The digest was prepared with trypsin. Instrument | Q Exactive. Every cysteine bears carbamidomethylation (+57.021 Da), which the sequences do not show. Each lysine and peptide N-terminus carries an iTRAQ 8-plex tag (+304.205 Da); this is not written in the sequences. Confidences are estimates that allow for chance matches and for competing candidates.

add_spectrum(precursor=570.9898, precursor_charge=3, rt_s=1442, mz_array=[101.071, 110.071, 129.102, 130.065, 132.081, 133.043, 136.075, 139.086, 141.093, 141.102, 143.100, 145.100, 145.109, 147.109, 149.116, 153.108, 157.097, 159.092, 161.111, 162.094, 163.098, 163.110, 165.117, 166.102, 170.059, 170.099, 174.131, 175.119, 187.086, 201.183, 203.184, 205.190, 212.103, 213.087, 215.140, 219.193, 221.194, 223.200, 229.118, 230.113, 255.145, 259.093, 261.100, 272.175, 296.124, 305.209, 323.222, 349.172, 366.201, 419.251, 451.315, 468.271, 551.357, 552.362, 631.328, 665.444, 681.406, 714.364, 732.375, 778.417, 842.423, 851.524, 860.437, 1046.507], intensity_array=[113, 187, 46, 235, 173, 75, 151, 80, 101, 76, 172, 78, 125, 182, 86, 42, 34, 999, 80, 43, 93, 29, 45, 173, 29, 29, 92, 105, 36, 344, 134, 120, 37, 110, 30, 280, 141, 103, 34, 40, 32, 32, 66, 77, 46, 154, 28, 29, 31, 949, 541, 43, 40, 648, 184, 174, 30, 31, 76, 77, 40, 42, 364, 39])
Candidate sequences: {"NPDTQWITK": 0.99}
Monoisotopic mass: 1709.9562 Da
Backbone bonds with an ion: 7 of 8
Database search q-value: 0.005
From protein: Large ribosomal subunit protein eL15 (rpl15, Q7T3N8)
Taxon: Ctenopharyngodon idella
Peak assignments: 159.09 (immonium W), 419.25 (b1), 552.36 (y2), 451.32 (y1), 860.44 (b5), 631.33 (b3), 665.44 (y3), 305.21 (tag ion), 101.07 (immonium Q), 213.09 (internal PD), 732.38 (b4), 851.52 (y4), 842.42 (b5-H2O), 230.11 (internal TQ), 1046.51 (b6), 212.10 (internal TQ-H2O), 714.36 (b4-H2O)